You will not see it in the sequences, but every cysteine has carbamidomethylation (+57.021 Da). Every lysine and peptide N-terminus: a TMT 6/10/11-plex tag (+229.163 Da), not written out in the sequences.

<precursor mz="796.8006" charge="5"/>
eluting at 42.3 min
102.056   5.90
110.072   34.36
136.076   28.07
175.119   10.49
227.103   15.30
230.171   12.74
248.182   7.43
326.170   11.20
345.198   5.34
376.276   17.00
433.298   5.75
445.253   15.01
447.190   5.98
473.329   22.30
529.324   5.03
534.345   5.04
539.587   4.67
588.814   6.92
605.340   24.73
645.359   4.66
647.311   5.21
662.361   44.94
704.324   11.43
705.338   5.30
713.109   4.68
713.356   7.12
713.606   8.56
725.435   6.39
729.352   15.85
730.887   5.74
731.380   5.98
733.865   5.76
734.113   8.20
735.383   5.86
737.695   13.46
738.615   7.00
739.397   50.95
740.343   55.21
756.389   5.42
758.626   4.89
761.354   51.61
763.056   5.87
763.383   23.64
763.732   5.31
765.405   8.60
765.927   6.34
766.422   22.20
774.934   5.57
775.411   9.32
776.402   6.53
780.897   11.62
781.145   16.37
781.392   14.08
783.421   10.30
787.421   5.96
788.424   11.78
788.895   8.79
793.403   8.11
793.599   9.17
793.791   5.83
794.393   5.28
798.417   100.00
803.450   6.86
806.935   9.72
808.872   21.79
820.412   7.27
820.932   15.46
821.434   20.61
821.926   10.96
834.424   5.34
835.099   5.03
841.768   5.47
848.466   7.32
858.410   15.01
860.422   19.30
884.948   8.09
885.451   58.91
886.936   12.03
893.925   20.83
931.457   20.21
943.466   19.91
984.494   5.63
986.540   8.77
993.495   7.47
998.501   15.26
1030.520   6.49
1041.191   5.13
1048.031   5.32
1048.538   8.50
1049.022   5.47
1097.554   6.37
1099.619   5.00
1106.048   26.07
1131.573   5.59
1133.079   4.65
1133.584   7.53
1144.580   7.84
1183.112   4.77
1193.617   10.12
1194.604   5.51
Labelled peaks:
y1	175.119
y4	445.253
y6	647.311
y7	704.324
y8	761.354
y9	860.422
y10	931.457
y11	1030.520
y12	1131.573
y16²⁺	740.343
y17²⁺	808.872
y17³⁺	539.587
y18²⁺	858.410
y19²⁺	893.925
y20²⁺	943.466
y22³⁺	705.338
y23²⁺	1106.048
y23³⁺	737.695
b6²⁺	605.340
b7²⁺	662.361
b9²⁺	739.397
b10²⁺	820.932
b11²⁺	885.451
b13²⁺	998.501
b14²⁺	1048.031
b15²⁺	1097.554
b16²⁺	1133.079
b18³⁺	834.424
y21-NH3²⁺	984.494
b9-NH3²⁺	730.887
precursor-NH3⁵⁺	793.403
internal EP	227.103
internal PEV	326.170
internal PGYE	447.190
immonium E	102.056
immonium H	110.072
immonium Y	136.076
cleaved tag	230.171
precursor-NH3⁵⁺ isotope	793.599
b10²⁺ isotope	821.434
b14²⁺ isotope	1048.538
b16²⁺ isotope	1133.584
Candidate: KCFSIDNPGYEPEVVAVHPGGDTVAVGGSDGNVR with a sodium ion in place of a proton (+21.982 Da) (unlocalised)
Estimated probability: 0.90
Protein: WD repeat-containing protein 1 (Wdr1, Q5RKI0) | Residues: 437-470 | Neutral mass: 3978.967 Da

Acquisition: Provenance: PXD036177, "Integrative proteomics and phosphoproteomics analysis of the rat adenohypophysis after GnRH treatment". Sample origin: Rattus norvegicus. Experimental condition: material: adenohypophysis; multiplexed conditions: negative control and GnRH (gonadorelin) treated. Cleaved with trypsin. The mass spectrometer used was Q Exactive HF, with HCD as the fragmentation method.